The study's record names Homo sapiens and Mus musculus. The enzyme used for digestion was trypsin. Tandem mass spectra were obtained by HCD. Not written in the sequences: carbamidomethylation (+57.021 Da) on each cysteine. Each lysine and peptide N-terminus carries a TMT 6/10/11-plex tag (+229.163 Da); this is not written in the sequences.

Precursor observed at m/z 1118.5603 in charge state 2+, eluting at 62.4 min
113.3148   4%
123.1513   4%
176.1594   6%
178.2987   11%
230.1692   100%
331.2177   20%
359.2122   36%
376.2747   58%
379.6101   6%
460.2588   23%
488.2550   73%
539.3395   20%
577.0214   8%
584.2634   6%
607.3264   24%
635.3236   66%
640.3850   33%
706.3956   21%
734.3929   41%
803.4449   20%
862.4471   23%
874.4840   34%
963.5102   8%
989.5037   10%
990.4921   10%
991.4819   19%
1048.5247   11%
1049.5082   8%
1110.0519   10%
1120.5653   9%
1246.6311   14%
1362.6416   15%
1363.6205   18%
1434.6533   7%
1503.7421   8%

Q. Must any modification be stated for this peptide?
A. No modifications to list.

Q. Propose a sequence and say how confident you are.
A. EEFVQEGAQDAYTYK [99%]

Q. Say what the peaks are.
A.
230.1692 → intact tag
331.2177 → a1
359.2122 → b1
376.2747 → y1
460.2588 → a2
488.2550 → b2
539.3395 → y2
607.3264 → a3
635.3236 → b3
640.3850 → y3
706.3956 → a4
734.3929 → b4
803.4449 → y4
862.4471 → b5
874.4840 → y5
989.5037 → y6
991.4819 → b6
1048.5247 → b7
1110.0519 → precursor-NH3^2
1362.6416 → b10

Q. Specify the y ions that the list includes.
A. y1, y2, y3, y4, y5 and y6.

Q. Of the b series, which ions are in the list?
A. b1, b2, b3, b4, b5, b6, b7 and b10.

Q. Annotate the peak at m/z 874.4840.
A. m/z 874.4840 is y5: the last 5 residues (AYTYK), charge 1+.

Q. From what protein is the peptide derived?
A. Vesicular glutamate transporter 2 (Slc17a6, Q8BLE7, Mus musculus), residues 562 to 576.